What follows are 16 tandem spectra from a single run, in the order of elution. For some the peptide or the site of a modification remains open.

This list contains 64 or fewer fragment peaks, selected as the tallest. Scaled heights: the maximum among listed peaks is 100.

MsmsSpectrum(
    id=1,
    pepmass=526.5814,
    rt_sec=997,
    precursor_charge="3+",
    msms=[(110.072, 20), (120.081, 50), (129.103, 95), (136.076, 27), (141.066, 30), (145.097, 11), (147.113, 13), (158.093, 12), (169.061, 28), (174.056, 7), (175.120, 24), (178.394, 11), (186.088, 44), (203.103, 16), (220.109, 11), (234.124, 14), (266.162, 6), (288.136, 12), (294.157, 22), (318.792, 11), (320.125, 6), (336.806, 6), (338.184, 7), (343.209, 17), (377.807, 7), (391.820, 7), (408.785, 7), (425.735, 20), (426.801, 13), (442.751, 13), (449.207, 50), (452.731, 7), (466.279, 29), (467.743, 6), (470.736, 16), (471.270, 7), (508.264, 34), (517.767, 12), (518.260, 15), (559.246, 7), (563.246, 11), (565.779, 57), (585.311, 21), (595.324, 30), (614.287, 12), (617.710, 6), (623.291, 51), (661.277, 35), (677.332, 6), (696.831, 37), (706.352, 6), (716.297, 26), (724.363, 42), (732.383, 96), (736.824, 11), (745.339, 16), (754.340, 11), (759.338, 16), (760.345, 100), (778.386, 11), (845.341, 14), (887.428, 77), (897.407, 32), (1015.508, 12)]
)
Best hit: ANFN[+0.9840]DKYEEYRK (99%)
Precursor error: +4.2 ppm; Cleavages seen: 9 of 11; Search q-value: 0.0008; Neutral mass: 1576.722 Da
Peaks accounted for: y1 at 147.113 | y3 at 466.279 | y4 at 595.324 | y5 at 724.363 | y6 at 887.428 | y7^2 at 508.264 | y8^2 at 565.779 | y9^2 at 623.291 | y10^2 at 696.831 | b2 at 186.088 | y1-18 at 129.103 | y5-18 at 706.352 | y9-18^2 at 614.287 | y11-17^2 at 745.339 | b2-17 at 169.061 | a2 at 158.093 | immonium F at 120.081 | immonium Y at 136.076

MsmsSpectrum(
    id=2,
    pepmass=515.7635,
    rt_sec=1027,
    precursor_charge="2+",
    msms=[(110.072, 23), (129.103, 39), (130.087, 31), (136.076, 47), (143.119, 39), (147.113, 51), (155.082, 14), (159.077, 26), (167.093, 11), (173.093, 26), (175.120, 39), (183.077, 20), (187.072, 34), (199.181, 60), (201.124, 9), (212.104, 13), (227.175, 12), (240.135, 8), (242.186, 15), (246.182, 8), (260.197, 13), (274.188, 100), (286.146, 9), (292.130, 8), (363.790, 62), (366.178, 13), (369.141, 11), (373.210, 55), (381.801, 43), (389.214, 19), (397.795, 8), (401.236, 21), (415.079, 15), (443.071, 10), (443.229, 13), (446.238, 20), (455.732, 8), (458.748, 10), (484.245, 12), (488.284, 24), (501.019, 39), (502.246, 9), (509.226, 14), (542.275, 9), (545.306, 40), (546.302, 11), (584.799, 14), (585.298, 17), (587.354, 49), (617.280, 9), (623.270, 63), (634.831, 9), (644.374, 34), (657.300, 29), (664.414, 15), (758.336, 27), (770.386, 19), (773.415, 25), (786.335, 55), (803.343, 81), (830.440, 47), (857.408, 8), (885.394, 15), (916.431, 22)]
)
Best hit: EAGEVVD[+57.0215]VR (70%); or another sequence or form (30%)
Neutral mass: 1029.512 Da
Peaks accounted for: y1 at 175.120 | y2 at 274.188 | y3 at 446.238 | y4 at 545.306 | y5 at 644.374 | y6 at 773.415 | y7 at 830.440 | b2-18 at 183.077 | b4-18 at 369.141 | a2 at 173.093

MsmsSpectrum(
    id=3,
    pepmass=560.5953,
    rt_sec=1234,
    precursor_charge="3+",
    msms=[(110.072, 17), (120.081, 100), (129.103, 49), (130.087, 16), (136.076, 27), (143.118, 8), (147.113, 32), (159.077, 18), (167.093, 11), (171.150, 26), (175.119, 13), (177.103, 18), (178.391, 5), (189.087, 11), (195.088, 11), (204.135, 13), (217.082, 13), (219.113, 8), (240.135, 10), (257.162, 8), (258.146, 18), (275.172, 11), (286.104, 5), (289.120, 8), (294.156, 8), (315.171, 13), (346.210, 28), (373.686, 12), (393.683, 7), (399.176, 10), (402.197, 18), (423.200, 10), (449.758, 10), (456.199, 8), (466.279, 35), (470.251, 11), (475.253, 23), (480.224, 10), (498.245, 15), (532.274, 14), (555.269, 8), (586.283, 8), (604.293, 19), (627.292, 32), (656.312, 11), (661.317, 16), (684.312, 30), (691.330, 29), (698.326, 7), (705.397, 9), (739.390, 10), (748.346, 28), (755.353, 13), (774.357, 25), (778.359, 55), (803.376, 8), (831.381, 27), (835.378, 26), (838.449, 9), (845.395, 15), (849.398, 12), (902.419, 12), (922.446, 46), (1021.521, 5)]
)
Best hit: GFGH[+57.0215]VEFASSEEAQK (35%); or [+57.0215]-GFGHVEFASSEEAQK (30%); or GFGHVE[+57.0215]FASSEEAQK (5%); or another sequence or form (30%)
Neutral mass: 1678.764 Da
Peaks accounted for for the leading candidate: y1 at 147.113 | y2 at 275.172 | y3 at 346.210 | y4 at 475.253 | y5 at 604.293 | y6 at 691.330 | y7 at 778.359 | y8 at 849.398 | b4 at 456.199 | b5 at 555.269 | b6 at 684.312 | b7 at 831.381 | b8 at 902.419 | y1-18 at 129.103 | y1-17 at 130.087 | y2-18 at 257.162 | y2-17 at 258.146 | y5-18 at 586.283 | a2 at 177.103 | internal AS at 159.077 | internal SE-28 at 189.087 | internal SE at 217.082 | internal FA at 219.113 | internal H[+57.0215]V at 294.156 | internal FGH[+57.0215] at 399.176 | internal H[+57.0215]VE at 423.200 | internal GH[+57.0215]VE at 480.224 | internal FGH[+57.0215]V at 498.245 | immonium H at 110.072 | immonium F at 120.081

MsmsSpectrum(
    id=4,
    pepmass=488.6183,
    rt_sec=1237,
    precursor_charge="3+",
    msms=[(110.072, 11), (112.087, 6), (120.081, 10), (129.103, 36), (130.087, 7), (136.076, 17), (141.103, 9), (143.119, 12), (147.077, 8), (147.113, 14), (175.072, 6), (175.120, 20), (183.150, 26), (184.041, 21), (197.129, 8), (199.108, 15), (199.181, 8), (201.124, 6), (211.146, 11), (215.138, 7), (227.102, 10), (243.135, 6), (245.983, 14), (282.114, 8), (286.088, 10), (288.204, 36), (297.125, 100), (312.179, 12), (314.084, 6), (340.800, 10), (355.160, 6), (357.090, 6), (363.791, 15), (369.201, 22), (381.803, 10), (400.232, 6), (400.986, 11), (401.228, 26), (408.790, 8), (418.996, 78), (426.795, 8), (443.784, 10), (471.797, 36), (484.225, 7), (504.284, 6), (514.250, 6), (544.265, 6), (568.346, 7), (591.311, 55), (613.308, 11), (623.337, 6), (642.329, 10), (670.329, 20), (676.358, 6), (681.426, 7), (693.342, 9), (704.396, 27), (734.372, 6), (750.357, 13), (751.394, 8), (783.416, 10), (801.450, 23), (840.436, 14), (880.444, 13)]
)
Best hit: KLAPTIGISVDH[+57.0215]R (25%); or KLAPTIGISVD[+57.0215]HR (15%); or another sequence or form (60%)
Neutral mass: 1462.833 Da
Peaks accounted for for the leading candidate: y1 at 175.120 | y2 at 369.201 | y3 at 484.225 | y5 at 670.329 | y6 at 783.416 | y7 at 840.436 | b7 at 681.426 | b4-17^2 at 197.129 | immonium H at 110.072 | immonium R-17 at 112.087

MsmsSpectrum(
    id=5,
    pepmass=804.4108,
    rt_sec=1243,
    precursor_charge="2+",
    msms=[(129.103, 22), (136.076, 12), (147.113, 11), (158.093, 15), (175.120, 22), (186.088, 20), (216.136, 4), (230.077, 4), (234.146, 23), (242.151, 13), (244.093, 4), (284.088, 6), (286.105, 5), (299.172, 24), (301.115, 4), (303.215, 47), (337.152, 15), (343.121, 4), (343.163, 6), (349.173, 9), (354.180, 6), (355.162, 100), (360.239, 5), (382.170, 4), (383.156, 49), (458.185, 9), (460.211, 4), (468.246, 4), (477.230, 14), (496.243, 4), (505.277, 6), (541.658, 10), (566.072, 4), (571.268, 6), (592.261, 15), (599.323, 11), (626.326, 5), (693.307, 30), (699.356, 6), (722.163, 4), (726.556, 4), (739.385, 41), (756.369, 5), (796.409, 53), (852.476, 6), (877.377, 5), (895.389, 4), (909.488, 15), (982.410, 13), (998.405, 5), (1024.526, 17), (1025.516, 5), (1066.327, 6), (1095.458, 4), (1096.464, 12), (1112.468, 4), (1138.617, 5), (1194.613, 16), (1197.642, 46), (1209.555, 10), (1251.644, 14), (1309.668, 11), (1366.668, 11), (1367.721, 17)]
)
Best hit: GALDGGLDIPH[+57.0215]SDKR (70%); or another sequence or form (30%)
Neutral mass: 1606.807 Da
Peaks accounted for: y1 at 175.120 | y2 at 303.215 | y4 at 505.277 | y5 at 699.356 | y6 at 796.409 | y7 at 909.488 | y8 at 1024.526 | y10 at 1194.613 | y11 at 1251.644 | y11^2 at 626.326 | y12 at 1366.668 | b3 at 242.151 | y1-17 at 158.093 | internal DGG at 230.077 | internal LDGG at 343.163

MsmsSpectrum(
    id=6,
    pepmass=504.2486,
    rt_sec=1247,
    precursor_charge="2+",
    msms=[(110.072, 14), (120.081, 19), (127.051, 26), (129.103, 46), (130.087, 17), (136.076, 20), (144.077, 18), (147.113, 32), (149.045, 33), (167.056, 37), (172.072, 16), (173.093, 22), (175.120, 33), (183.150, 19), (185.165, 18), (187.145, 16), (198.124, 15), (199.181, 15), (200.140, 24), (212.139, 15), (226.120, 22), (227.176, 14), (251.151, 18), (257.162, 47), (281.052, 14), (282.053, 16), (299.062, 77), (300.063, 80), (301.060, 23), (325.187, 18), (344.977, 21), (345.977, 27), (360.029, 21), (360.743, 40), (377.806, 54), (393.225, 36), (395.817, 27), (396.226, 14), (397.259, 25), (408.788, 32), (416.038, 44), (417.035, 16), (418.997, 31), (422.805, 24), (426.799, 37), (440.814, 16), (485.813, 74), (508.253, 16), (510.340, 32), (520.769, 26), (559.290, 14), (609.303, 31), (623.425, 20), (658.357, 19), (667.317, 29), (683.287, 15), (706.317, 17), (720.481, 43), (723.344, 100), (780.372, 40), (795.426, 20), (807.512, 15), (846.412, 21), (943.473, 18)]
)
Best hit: none found
Neutral mass: 1006.483 Da

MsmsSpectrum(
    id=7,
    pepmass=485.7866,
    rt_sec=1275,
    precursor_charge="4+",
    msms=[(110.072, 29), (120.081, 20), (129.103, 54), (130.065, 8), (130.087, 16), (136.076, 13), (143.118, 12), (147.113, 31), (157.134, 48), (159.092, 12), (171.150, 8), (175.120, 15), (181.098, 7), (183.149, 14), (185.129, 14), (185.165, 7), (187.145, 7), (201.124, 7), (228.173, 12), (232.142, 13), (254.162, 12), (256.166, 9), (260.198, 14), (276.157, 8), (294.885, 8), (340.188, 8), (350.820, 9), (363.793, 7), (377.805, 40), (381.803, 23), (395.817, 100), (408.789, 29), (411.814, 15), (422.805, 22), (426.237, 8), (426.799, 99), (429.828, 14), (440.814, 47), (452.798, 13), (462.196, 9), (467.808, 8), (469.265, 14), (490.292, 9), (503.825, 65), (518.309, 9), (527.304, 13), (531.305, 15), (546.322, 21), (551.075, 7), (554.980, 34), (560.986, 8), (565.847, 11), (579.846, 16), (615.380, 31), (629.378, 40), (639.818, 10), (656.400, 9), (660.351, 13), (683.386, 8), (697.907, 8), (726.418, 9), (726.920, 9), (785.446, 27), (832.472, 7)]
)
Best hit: PRPTSGPLRPVVHGQTLK (90%)
Precursor error: +2.9 ppm; Cleavages seen: 8 of 17; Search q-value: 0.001; Neutral mass: 1939.117 Da
Peaks accounted for: y1 at 147.113 | y2 at 260.198 | y5 at 546.322 | y6 at 683.386 | b2 at 254.162 | b11^2 at 579.846 | b12^2 at 629.378 | b13^2 at 697.907 | b14^2 at 726.418 | b15^3 at 527.304 | b16^3 at 560.986 | y1-18 at 129.103 | y1-17 at 130.087 | y11-18^2 at 615.380 | immonium H at 110.072 | b14^2 13C at 726.920

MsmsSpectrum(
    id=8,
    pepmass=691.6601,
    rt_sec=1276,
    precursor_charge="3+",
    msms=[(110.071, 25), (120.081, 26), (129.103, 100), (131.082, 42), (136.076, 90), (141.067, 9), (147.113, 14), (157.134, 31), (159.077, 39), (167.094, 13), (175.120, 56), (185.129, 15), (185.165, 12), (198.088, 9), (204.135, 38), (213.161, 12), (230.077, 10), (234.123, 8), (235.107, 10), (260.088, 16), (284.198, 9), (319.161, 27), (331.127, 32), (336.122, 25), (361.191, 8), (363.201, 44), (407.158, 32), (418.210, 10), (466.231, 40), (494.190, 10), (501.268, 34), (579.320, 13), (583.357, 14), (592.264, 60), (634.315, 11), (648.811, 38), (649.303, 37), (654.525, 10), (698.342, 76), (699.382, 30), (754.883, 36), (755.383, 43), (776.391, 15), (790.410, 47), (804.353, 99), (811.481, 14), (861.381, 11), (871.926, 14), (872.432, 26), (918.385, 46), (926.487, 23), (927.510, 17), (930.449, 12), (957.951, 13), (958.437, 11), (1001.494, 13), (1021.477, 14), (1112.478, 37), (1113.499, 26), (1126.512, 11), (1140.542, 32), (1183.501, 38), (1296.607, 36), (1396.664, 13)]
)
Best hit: ASGDYAIVIAH[+57.0215]NPDNDTSR (75%); or another sequence or form (25%)
Neutral mass: 2071.958 Da
Peaks accounted for: y1 at 175.120 | y3 at 363.201 | y5 at 592.264 | y7 at 804.353 | y8 at 918.385 | y9 at 1112.478 | y10 at 1183.501 | y11 at 1296.607 | y11^2 at 648.811 | y12^2 at 698.342 | y13^2 at 754.883 | y14^2 at 790.410 | y15^2 at 871.926 | y17^2 at 957.951 | b2 at 159.077 | b4 at 331.127 | b5 at 494.190 | b2-18 at 141.067 | b3-18 at 198.088 | a2 at 131.082 | internal AI-28 at 157.134 | internal AI at 185.129 | internal IV-28 at 185.165 | internal IV at 213.161 | internal DN at 230.077 | internal YA at 235.107 | internal SGD at 260.088 | internal AIV at 284.198 | internal GDY at 336.122 | internal GDYA at 407.158 | immonium H at 110.071 | immonium Y at 136.076 | y13^2 13C at 755.383 | y15^2 13C at 872.432

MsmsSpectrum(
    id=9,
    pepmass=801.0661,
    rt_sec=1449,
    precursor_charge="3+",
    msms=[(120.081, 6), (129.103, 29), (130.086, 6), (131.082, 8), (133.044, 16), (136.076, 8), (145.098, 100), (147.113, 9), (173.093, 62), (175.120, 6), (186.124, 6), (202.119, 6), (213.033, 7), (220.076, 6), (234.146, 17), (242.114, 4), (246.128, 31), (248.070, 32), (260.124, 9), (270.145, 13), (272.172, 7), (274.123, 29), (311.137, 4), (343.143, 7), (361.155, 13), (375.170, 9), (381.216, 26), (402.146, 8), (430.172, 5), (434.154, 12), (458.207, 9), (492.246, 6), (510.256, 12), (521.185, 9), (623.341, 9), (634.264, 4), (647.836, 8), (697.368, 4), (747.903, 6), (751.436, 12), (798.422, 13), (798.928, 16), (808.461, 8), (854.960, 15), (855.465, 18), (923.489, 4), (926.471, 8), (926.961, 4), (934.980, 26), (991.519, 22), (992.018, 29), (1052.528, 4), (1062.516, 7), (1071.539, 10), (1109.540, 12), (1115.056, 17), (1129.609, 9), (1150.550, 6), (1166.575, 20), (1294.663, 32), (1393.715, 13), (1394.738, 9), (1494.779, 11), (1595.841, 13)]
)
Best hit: TASC[+57.0215]LC[+57.0215]LTTVKNED[+57.0215]KLEFSK (45%); or TASC[+57.0215]LC[+57.0215]LTTVKNEDK[+57.0215]LEFSK (25%); or another sequence or form (30%)
Neutral mass: 2400.176 Da
Peaks accounted for for the leading candidate: y1 at 147.113 | y2 at 234.146 | y3 at 381.216 | y4 at 510.256 | y5 at 623.341 | y6 at 751.436 | y7 at 923.489 | y8 at 1052.528 | y9 at 1166.575 | y10 at 1294.663 | y10^2 at 647.836 | y11 at 1393.715 | y11^2 at 697.368 | y12 at 1494.779 | y12^2 at 747.903 | y13 at 1595.841 | y13^2 at 798.422 | y14^2 at 854.960 | y15^2 at 934.980 | y16^2 at 991.519 | y17^2 at 1071.539 | y18^2 at 1115.056 | y19^2 at 1150.550 | b2 at 173.093 | b3 at 260.124 | y1-18 at 129.103 | y1-17 at 130.086 | y4-18 at 492.246 | y15-17^2 at 926.471 | y17-18^2 at 1062.516 | b3-18 at 242.114 | b4-18 at 402.146 | a2 at 145.098 | internal SC[+57.0215]-28 at 220.076 | internal C[+57.0215]L-28 at 246.128 | internal SC[+57.0215] at 248.070 | internal C[+57.0215]L at 274.123 | internal SC[+57.0215]L-18 at 343.143 | internal SC[+57.0215]L at 361.155 | internal C[+57.0215]LT at 375.170 | internal C[+57.0215]LC[+57.0215] at 434.154 | internal SC[+57.0215]LC[+57.0215] at 521.185 | immonium F at 120.081 | immonium C(cam) at 133.044 | y13^2 13C at 798.928 | y14^2 13C at 855.465 | y16^2 13C at 992.018

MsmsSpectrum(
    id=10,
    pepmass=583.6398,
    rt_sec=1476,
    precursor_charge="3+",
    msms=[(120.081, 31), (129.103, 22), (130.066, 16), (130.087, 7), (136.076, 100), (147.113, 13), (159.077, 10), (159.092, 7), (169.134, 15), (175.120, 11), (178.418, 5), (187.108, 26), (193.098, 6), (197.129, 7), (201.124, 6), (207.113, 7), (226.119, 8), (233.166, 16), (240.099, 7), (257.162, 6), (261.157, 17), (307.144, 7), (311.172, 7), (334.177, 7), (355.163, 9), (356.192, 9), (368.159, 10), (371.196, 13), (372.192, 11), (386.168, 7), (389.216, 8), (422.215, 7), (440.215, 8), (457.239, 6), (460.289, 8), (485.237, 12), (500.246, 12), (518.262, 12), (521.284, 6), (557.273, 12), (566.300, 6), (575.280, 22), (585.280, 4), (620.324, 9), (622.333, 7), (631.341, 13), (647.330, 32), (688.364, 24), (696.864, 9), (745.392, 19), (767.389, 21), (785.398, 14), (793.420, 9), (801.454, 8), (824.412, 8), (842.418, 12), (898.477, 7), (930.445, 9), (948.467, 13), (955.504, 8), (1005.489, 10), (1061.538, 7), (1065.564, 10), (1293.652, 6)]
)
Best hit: YGLNHVTYLIE[+57.0215]QNK (75%); or another sequence or form (25%)
Neutral mass: 1747.898 Da
Peaks accounted for: y1 at 147.113 | y2 at 261.157 | y3 at 389.216 | y4 at 575.280 | y5 at 688.364 | y6 at 801.454 | y8 at 1065.564 | y13^2 at 793.420 | b3 at 334.177 | b5 at 585.280 | b7 at 785.398 | b8 at 948.467 | b9 at 1061.538 | y1-18 at 129.103 | y1-17 at 130.087 | y3-17 at 372.192 | y4-18 at 557.273 | b7-18 at 767.389 | b8-18 at 930.445 | a2 at 193.098 | internal VT at 201.124 | internal GLNH at 422.215 | immonium Y at 136.076

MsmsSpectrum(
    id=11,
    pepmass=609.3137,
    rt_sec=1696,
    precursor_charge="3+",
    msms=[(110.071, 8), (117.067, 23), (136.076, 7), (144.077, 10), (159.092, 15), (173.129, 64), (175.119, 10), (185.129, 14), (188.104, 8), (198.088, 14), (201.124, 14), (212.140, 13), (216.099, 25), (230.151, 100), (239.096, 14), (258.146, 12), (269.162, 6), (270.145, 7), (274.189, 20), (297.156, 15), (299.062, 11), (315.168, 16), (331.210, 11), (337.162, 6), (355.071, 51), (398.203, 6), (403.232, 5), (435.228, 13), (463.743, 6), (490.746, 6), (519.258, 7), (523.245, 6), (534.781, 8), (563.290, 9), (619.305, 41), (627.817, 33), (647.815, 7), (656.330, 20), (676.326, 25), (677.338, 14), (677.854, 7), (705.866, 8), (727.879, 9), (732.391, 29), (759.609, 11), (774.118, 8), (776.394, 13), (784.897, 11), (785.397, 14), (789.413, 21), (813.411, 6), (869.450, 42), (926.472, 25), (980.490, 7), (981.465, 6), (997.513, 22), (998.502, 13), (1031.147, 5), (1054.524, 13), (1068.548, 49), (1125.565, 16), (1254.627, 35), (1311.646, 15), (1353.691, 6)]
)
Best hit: SLNTVWAQH[+57.0215]LSEEVR (20%); or SLNTVWAQHLSE[+57.0215]EVR (5%); or another sequence or form (75%)
Neutral mass: 1824.919 Da
Peaks accounted for for the leading candidate: y1 at 175.119 | y2 at 274.189 | y3 at 403.232 | y5 at 619.305 | y6 at 732.391 | y7 at 926.472 | y7^2 at 463.743 | y8 at 1054.524 | y9 at 1125.565 | y9^2 at 563.290 | y10 at 1311.646 | y10^2 at 656.330 | y11^2 at 705.866 | y13^2 at 813.411 | b2 at 201.124 | b3 at 315.168 | y8-17^2 at 519.258 | y10-17^2 at 647.815 | b3-18 at 297.156 | b4-18 at 398.203 | a2 at 173.129 | immonium H at 110.071 | immonium W at 159.092

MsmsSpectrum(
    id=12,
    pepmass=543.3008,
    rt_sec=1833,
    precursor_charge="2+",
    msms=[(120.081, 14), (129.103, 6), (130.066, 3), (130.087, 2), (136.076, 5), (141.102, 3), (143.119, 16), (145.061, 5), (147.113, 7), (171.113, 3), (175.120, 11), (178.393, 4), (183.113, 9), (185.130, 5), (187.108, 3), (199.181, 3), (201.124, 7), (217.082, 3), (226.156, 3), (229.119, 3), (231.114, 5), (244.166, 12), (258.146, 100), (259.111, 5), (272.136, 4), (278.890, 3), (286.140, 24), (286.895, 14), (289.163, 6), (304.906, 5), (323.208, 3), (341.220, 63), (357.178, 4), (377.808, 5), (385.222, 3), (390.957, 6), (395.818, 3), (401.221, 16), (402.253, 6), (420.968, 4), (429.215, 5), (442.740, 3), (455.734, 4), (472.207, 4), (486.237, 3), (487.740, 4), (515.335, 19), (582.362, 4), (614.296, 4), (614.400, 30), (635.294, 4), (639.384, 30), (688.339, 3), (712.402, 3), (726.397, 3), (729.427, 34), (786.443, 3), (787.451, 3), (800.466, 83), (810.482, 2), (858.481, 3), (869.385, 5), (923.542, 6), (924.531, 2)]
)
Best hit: D[+57.0215]LADVLLNR (40%); or [+57.0215]-DLADVLLNR (30%); or another sequence or form (30%)
Neutral mass: 1084.587 Da
Peaks accounted for for the leading candidate: y1 at 175.120 | y2 at 289.163 | y3 at 402.253 | y4 at 515.335 | y5 at 614.400 | y6 at 729.427 | y7 at 800.466 | b2 at 286.140 | b3 at 357.178 | b4 at 472.207 | y2-17 at 272.136 | y3-17 at 385.222 | y6-17 at 712.402 | a1 at 145.061 | a2 at 258.146 | internal LA at 185.130 | internal LLN at 341.220

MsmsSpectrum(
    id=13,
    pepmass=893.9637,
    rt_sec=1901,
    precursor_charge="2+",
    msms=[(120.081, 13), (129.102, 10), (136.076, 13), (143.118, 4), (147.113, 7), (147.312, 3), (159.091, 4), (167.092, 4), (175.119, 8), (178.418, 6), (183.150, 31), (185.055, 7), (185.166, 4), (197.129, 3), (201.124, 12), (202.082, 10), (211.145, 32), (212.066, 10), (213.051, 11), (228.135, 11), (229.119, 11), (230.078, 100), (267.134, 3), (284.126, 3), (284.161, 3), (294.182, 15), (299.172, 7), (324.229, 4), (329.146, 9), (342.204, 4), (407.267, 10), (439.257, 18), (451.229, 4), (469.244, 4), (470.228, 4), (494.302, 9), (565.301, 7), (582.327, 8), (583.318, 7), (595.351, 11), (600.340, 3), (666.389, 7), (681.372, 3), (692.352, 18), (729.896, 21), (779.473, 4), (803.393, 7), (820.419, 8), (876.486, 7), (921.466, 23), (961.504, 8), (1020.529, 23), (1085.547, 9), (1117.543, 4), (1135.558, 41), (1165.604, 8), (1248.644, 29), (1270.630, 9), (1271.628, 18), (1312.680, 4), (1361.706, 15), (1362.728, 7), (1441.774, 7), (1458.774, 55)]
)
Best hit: DNVPLIDVTQH[+57.0215]GFFK (70%); or another sequence or form (30%)
Neutral mass: 1785.913 Da
Peaks accounted for: y1 at 147.113 | y2 at 294.182 | y5 at 692.352 | y6 at 820.419 | y7 at 921.466 | y8 at 1020.529 | y9 at 1135.558 | y10 at 1248.644 | y11 at 1361.706 | y11^2 at 681.372 | y12 at 1458.774 | y12^2 at 729.896 | b2 at 230.078 | b3 at 329.146 | y1-18 at 129.102 | y6-17 at 803.393 | y9-18 at 1117.543 | y12-17 at 1441.774 | b2-18 at 212.066 | b2-17 at 213.051 | b11-18 at 1271.628 | a2 at 202.082 | internal PL-28 at 183.150 | internal VP at 197.129 | internal VT at 201.124 | internal PL at 211.145 | internal ID at 229.119 | internal PLI at 324.229 | internal LID at 342.204 | internal PLID at 439.257 | immonium F at 120.081

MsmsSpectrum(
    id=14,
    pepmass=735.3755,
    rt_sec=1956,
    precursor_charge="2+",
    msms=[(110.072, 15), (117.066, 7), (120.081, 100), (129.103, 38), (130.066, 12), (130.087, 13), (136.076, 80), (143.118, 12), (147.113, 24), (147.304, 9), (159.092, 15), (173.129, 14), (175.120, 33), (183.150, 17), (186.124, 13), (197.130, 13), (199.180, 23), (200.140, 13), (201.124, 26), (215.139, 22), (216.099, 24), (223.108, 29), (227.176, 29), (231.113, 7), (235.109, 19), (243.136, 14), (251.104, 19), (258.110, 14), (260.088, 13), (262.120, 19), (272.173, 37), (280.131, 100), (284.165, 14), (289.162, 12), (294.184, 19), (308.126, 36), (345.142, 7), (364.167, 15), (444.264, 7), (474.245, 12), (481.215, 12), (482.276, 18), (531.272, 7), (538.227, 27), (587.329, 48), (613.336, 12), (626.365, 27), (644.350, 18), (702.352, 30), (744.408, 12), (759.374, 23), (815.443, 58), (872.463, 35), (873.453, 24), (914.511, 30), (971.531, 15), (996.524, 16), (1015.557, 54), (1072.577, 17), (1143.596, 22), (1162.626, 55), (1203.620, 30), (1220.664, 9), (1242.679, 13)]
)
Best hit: [+57.0215]-SYFTVLDLANNR (60%); or another sequence or form (40%)
Neutral mass: 1468.736 Da
Peaks accounted for: y1 at 175.120 | y2 at 289.162 | y4 at 474.245 | y5 at 587.329 | y6 at 702.352 | y7 at 815.443 | y8 at 914.511 | y9 at 1015.557 | y10 at 1162.626 | b2 at 308.126 | b4-18 at 538.227 | a1 at 117.066 | a2 at 280.131 | internal TV-28 at 173.129 | internal TV at 201.124 | immonium F at 120.081 | immonium Y at 136.076

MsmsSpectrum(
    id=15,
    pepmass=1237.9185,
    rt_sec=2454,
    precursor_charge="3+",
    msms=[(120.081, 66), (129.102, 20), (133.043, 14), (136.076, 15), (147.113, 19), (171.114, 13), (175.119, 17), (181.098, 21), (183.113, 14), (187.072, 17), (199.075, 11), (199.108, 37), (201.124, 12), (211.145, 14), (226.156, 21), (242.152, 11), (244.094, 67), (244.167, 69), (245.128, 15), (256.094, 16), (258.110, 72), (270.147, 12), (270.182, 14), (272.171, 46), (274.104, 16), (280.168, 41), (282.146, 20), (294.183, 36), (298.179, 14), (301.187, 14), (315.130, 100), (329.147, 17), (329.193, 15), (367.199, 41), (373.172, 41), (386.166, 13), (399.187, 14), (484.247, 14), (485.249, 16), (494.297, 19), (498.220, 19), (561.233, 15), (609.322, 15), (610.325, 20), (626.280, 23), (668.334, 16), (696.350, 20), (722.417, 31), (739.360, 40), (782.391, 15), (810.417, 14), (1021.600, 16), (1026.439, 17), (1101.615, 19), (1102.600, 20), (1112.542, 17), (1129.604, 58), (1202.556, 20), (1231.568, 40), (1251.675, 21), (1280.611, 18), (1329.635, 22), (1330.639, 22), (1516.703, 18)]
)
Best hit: GSEVIAAGMTVNDWTSFC[+57.0215]GSDTTATELSVIDSIFK as its M+2 isotope (85%); or GSEVIAAGMTVN[+0.9840]DWTSFC[+57.0215]GSDTTATELSVIDSIFK as its M+1 isotope (5%)
Cleavages seen: 9 of 34; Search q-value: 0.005; Protein's organism: Arabidopsis thaliana; Neutral mass: 3710.734 Da (M+2 peak)
Peaks accounted for for the leading candidate: y1 at 147.113 | y2 at 294.183 | y4 at 494.297 | y5 at 609.322 | y6 at 722.417 | y9 at 1021.600 | y11 at 1251.675 | b3 at 274.104 | b4 at 373.172 | y1-18 at 129.102 | b3-18 at 256.094 | b7-18 at 610.325 | b12-18 at 1112.542 | precursor-17^3 at 1231.568 | internal VND at 329.147 | immonium F at 120.081 | immonium C(cam) at 133.043

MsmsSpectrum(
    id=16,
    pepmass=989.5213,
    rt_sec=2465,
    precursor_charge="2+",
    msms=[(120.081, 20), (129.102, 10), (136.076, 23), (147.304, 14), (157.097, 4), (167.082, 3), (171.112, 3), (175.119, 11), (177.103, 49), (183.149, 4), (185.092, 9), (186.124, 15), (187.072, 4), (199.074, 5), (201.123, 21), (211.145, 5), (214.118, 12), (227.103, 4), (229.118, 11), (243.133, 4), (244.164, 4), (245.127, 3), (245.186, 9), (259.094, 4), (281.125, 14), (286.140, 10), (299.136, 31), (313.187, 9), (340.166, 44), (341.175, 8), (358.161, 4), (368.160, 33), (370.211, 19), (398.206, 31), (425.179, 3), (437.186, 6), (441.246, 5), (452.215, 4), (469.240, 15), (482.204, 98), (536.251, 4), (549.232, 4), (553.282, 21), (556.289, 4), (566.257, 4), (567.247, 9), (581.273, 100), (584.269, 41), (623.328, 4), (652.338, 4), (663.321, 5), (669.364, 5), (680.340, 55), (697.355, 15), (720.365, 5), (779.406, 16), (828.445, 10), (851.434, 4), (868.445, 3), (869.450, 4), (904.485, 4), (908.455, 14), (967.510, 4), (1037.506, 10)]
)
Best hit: [+57.0215]-FYNVVVEELPSNVADLL (40%); or another sequence or form (60%)
Neutral mass: 1977.028 Da
Peaks accounted for: y2 at 245.186 | y8 at 828.445 | b2 at 368.160 | b3 at 482.204 | b4 at 581.273 | b5 at 680.340 | b6 at 779.406 | b7 at 908.455 | b5-17 at 663.321 | a1 at 177.103 | a2 at 340.166 | internal PS-28 at 157.097 | internal PS-18 at 167.082 | internal VA at 171.112 | internal LP-28 at 183.149 | internal PS at 185.092 | internal NV-28 at 186.124 | internal AD at 187.072 | internal VE-28 at 201.123 | internal LP at 211.145 | internal NV at 214.118 | internal VE at 229.118 | internal EL at 243.133 | internal EE at 259.094 | internal PSN-18 at 281.125 | internal VAD at 286.140 | internal PSN at 299.136 | internal NVV at 313.187 | internal VEE at 358.161 | internal PSNV at 398.206 | internal PSNVA at 469.240 | internal PSNVAD at 584.269 | immonium F at 120.081 | immonium Y at 136.076

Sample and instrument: Material from Arabidopsis thaliana was analysed. Recorded for this sample: strain: Col-0; extract: anti-FLAG immunoprecipitation of pupylated proteins. Digestion protease: trypsin. Spectra were acquired by HCD fragmentation; the instrument was Orbitrap Fusion Lumos.